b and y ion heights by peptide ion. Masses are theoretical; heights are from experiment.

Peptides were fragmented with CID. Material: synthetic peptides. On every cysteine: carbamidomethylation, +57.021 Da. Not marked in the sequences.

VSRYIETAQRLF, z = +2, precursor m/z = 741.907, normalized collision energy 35
279.170	3	y2
343.209	13	b3
368.211	1	y6++
425.227	1	b7++
435.271	7	y3
460.745	2	b8++
489.274	4	y8++
506.272	9	b4
524.775	4	b9++
563.330	8	y4
602.825	100	b10++
619.356	18	b5
634.367	12	y5
648.857	15	y10++
659.367	37	b11++
692.373	11	y11++
735.415	43	y6
748.399	31	b6
849.446	11	b7
864.457	32	y7
920.484	18	b8
977.541	27	y8
1048.542	17	b9
1140.605	40	y9
1204.643	1	b10
1296.706	1	y10
1317.727	1	b11

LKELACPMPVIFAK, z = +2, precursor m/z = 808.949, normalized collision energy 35
242.186	4	b2
365.218	11	y3
371.229	11	b3
403.236	1	y7++
472.241	1	b8++
478.302	8	y4
484.313	7	b4
520.767	1	b9++
531.777	2	y9++
555.350	23	b5
567.296	1	y10++
570.301	2	b10++
577.371	1	y5
674.424	18	y6
688.359	2	y12++
700.377	1	b12++
715.381	41	b6
812.433	1	b7
902.517	100	y8
943.474	10	b8
1040.527	1	b9
1062.547	76	y9
1133.585	43	y10
1139.595	8	b10
1246.669	21	y11
1252.679	14	b11
1375.711	25	y12
1399.748	7	b12
1470.785	5	b13
1503.806	1	y13

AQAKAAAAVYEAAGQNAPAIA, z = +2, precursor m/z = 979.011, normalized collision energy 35
371.229	34	y4
399.235	2	b4
442.266	9	y5
470.272	4	b5
473.261	1	b10++
541.309	8	b6
556.309	6	y6
573.301	1	b12++
612.346	14	b7
637.330	1	b14++
683.383	15	b8
684.367	6	y7
701.360	3	b15++
741.389	19	y8
758.381	5	b16++
782.452	60	b9
793.900	17	b17++
812.426	18	y9
842.426	7	b18++
843.944	6	y18++
877.945	24	b19++
879.463	9	y19++
883.463	24	y10
934.487	100	b20++
943.492	7	y20++
945.515	28	b10
1012.506	15	y11
1074.558	28	b11
1145.595	30	b12
1175.569	52	y12
1216.632	46	b13
1273.654	7	b14
1274.638	14	y13
1345.675	6	y14
1401.712	19	b15
1416.712	6	y15
1487.749	3	y16
1515.755	14	b16
1558.786	3	y17
1586.792	71	b17
1683.845	1	b18
1686.881	1	y18
1754.882	1	b19
1757.918	1	y19

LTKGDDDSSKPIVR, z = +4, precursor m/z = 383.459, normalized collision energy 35
175.119	2	y1
200.631	1	b4++
215.139	4	b2
242.666	16	y4++
258.145	2	b5++
274.187	3	y2
301.175	1	y8+++
306.713	1	y5++
315.658	5	b6++
339.517	1	y9+++
349.837	2	b10+++
350.229	6	y6++
373.172	9	b7++
377.860	1	y10+++
387.271	1	y3
393.745	23	y7++
400.255	1	b4
416.688	2	b8++
419.882	1	b12+++
439.565	20	y12+++
451.259	12	y8++
452.905	1	b13+++
460.204	1	b9++
473.248	100	y13+++
484.324	16	y4
508.772	5	y9++
515.282	2	b5
524.251	3	b10++
566.286	1	y10++
572.778	1	b11++
594.796	11	y11++
612.419	1	y5
629.320	1	b12++
630.309	2	b6
678.854	1	b13++
699.451	1	y6
709.368	1	y13++
745.336	1	b7
786.483	1	y7
832.368	1	b8
901.510	1	y8
919.400	1	b9

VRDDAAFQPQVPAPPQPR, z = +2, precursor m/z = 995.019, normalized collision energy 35
371.204	14	b3
400.230	1	y3
486.231	57	b4
495.280	1	y9++
497.283	2	y4
500.746	2	b9++
557.268	8	b5
564.775	2	b10++
594.336	28	y5
614.309	3	b11++
628.305	8	b6
665.373	4	y6
681.370	2	y12++
698.354	1	b13++
752.407	3	y14++
762.426	61	y7
775.373	12	b7
795.407	2	b15++
859.436	2	b16++
861.494	12	y8
867.434	2	y16++
903.432	45	b8
907.963	1	b17++
945.484	5	y17++
989.553	1	y9
1000.485	1	b9
1086.605	95	y10
1128.543	13	b10
1214.664	15	y11
1227.612	38	b11
1324.664	1	b12
1361.732	16	y12
1395.702	31	b13
1432.770	13	y13
1492.754	2	b14
1503.807	100	y14
1589.807	1	b15
1618.834	21	y15
1717.866	8	b16
1733.861	9	y16
1814.918	3	b17